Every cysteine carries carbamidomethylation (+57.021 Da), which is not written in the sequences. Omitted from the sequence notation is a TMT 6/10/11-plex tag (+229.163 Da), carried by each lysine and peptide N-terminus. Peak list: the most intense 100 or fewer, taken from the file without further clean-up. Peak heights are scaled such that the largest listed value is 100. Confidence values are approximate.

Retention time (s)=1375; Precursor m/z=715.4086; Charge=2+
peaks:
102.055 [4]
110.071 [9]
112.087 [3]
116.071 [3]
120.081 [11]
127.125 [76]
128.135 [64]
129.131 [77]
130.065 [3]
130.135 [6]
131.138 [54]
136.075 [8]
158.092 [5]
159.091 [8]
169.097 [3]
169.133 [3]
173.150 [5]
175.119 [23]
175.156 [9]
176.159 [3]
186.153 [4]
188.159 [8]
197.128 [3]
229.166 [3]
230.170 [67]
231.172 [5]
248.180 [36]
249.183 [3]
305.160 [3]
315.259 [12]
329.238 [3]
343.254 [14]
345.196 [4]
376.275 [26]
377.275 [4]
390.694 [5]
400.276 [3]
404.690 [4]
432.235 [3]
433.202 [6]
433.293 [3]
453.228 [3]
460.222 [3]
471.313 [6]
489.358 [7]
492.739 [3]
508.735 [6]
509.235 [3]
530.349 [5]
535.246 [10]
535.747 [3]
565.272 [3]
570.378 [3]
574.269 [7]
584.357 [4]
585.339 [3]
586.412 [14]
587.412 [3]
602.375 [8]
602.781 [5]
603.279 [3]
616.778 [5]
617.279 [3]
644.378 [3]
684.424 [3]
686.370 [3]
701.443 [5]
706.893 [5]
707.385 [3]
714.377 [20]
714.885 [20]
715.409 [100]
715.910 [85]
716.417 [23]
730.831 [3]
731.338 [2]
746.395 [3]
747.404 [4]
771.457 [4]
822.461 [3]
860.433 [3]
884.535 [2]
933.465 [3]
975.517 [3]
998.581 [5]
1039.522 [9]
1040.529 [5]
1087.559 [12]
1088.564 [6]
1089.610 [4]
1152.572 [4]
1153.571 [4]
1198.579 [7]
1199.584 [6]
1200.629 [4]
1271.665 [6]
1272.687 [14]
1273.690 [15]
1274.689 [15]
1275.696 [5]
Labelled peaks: 112.09 is R-NH3 immonium | 127.13 is tag reporter | 128.14 is tag reporter | 129.13 is tag reporter | 130.14 is tag reporter | 131.14 is tag reporter | 158.09 is y(1)-NH3 | 159.09 is W immonium | 175.12 is y(1) | 230.17 is tag ion | 231.17 is tag ion iso1 | 315.26 is a(1) | 343.25 is b(1) | 400.28 is b(2) | 432.24 is y(3) | 471.31 is b(3) | 570.38 is b(4) | 684.42 is b(5) | 706.89 is prec-NH3++ | 715.41 is prec++ | 715.91 is prec++ iso1 | 716.42 is prec++ iso2 | 746.40 is y(6) | 771.46 is b(6) | 860.43 is y(7) | 884.54 is b(7) | 998.58 is b(8) | 1087.56 is y(10) | 1088.56 is y(10) iso1
Interpretation: IGAVNSINWAR
ID confidence: 99%
Modified residues: only the fixed ones | Formula: C61[13C]4H105N18[15N]O17 | Matched intensity: 61% | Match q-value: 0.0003 | Precursor neutral mass: 1428.803 Da

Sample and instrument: The specimen is from Qipengyuania flava. Sample details: strain: 21-3; genome: CP032228; material: cells; genotype: wild type; medium: 2216E marine broth in artificial seawater. Cleavage enzyme: trypsin. Instrument: Q Exactive Plus, HCD.